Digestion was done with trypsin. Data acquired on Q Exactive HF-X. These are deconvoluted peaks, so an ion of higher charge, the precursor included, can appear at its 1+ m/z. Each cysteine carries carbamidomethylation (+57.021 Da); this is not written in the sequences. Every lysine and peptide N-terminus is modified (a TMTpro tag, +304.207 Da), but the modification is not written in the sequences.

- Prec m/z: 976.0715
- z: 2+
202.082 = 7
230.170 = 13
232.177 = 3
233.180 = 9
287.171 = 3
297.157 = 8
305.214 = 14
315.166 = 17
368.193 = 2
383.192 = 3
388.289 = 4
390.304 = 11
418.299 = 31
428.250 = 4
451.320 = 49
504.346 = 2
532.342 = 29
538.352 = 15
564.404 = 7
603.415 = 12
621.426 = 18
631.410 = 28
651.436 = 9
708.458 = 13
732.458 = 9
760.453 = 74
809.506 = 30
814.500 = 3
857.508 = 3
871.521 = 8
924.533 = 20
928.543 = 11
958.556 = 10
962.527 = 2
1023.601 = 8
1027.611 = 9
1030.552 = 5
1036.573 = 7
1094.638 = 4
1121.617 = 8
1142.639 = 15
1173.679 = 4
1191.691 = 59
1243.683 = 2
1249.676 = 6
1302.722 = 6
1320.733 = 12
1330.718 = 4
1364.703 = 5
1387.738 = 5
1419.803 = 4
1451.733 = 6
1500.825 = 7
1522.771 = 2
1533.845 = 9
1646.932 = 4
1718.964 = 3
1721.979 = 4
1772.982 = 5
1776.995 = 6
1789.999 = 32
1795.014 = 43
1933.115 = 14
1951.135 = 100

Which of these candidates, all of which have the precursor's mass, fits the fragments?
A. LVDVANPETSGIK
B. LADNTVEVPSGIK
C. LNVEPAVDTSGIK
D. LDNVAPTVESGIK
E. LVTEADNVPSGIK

Answer: C
Totals of matched b and y ions: 12 for A, 10 for B, 24 for C, 10 for D and 10 for E.

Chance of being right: 99%
Fragment matches:
whole tag 305.21
int(PAVD) 383.19
a1 390.30
b1 418.30
y1 451.32
a2 504.35
b2 532.34
y2 564.40
a3 603.42
y3 621.43
b3 631.41
y4 708.46
a4 732.46
b4 760.45
y5 809.51
b5 857.51
y6 924.53
b6 928.54
y7 1023.60
b7 1027.61
y8 1094.64
b8 1142.64
y9-H2O 1173.68
y9 1191.69
b9 1243.68
y10-H2O 1302.72
y10 1320.73
b10 1330.72
b11 1387.74
y11 1419.80
b12 1500.83
y12 1533.85
precursor 1951.14